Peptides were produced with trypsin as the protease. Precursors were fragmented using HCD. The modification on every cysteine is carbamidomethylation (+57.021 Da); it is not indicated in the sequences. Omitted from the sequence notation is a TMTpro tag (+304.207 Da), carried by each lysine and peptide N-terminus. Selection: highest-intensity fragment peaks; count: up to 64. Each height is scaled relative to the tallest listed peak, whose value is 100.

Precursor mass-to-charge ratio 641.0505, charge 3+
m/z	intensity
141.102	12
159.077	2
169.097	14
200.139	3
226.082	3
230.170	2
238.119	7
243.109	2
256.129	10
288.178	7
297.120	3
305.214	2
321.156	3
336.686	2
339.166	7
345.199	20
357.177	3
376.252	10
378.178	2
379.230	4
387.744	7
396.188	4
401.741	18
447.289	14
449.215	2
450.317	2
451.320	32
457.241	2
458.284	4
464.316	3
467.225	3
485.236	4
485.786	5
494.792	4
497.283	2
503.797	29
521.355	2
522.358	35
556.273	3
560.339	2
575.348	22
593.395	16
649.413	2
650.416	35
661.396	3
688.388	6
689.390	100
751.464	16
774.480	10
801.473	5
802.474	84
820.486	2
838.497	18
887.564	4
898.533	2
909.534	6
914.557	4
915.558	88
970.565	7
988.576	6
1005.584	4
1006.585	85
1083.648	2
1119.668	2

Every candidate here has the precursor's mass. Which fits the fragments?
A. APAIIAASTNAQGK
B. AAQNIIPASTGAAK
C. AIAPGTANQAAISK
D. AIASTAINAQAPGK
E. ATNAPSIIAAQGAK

Option: B; peptide: AAQNIIPASTGAAK.

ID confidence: very high
Matched peaks:
* 689.390 = b4
* 915.558 = b6
* 1006.585 = y8
* 802.474 = b5
* 522.358 = y2
* 650.416 = y4
* 451.320 = y1
* 503.797 = y8++
* 575.348 = b3
* 838.497 = y6
* 593.395 = y3
* 751.464 = y5
* 169.097 = internal-PA
* 447.289 = b2
* 141.102 = internal-PA-CO
* 256.129 = internal-PAS
* 376.252 = b1
* 774.480 = a5
* 238.119 = internal-PAS-H2O
* 909.534 = y7
* 988.576 = y8-H2O
* 485.236 = internal-PASTGA
* 887.564 = a6
* 494.792 = y8-H2O++
* 661.396 = a4
* 357.177 = internal-PAST
* 1119.668 = y9
* 898.533 = b6-NH3
* 1083.648 = b8
* 560.339 = y9++
* 305.214 = cleaved tag
* 243.109 = internal-QN
* 159.077 = internal-AS
* 820.486 = y6-H2O